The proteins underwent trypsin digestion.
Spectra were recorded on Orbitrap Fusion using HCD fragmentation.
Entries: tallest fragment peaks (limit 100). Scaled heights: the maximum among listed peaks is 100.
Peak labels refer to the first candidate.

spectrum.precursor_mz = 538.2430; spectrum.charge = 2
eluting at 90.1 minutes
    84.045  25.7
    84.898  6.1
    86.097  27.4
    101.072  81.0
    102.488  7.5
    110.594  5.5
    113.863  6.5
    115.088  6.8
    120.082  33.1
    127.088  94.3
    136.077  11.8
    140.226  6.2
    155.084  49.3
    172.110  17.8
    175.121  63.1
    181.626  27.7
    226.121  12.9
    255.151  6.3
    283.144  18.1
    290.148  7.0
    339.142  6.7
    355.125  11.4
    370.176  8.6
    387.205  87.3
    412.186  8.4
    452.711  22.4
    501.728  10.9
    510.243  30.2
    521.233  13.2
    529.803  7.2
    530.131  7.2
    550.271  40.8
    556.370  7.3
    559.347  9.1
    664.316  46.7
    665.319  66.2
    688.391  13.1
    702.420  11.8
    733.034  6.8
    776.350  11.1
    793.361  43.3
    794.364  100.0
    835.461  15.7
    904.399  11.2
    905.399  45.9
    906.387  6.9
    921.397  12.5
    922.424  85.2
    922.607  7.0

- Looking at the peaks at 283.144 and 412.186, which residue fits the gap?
  Gap: 129.042 | Match: glutamate (E) | Residue mass: 129.043

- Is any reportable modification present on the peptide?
  Modifications to report: none.

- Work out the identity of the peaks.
    175.121 y1
  290.148 y2
  387.205 y3
  550.271 y4
  664.316 y5
  793.361 y6
  155.084 b2
  283.144 b3
  412.186 b4
  370.176 y3-NH3
  904.399 y7-NH3
  127.088 a2
  255.151 a3
  84.045 E-H2O immonium
  101.072 Q immonium
  136.077 Y immonium

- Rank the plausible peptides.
  1. GPQENYPDR, high

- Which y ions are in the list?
  y1, y2, y3, y4, y5 and y6.